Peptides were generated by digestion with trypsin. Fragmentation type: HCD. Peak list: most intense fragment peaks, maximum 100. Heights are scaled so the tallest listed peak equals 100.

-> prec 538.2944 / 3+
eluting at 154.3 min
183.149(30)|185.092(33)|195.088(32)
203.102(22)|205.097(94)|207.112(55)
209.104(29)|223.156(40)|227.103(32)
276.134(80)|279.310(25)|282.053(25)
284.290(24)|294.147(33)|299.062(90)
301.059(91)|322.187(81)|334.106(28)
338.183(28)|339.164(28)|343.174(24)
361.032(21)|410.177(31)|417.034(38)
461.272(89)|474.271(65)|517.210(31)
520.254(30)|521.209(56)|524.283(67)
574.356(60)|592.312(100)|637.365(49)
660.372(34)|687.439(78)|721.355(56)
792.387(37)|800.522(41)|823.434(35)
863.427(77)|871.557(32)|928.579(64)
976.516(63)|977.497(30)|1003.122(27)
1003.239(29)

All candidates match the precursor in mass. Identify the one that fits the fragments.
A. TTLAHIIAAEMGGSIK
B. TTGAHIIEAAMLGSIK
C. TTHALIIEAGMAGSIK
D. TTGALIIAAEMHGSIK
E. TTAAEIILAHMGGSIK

Option A, TTLAHIIAAEMGGSIK.

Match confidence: high, 99%
Fragment annotation: 592.312 = y6+, 461.272 = y5+, 322.187 = int LAH, 863.427 = y9+, 524.283 = b5+, 976.516 = y10+, 721.355 = y7+, 637.365 = b6+, 792.387 = y8+, 185.092 = b2-H2O+, 203.102 = b2+